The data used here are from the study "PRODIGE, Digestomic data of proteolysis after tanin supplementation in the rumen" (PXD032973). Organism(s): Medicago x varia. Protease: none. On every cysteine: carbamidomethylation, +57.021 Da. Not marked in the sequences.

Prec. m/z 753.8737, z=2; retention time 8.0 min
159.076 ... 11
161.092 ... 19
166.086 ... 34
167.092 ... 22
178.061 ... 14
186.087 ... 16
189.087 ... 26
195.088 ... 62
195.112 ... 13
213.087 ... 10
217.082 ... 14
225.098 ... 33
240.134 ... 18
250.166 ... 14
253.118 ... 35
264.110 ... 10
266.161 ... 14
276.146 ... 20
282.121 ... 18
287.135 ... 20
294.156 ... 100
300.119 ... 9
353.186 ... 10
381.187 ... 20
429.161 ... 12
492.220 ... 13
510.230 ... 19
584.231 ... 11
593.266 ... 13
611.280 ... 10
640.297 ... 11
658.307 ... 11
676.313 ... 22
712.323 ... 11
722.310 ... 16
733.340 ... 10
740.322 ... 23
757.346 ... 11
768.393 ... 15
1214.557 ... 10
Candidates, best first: not identified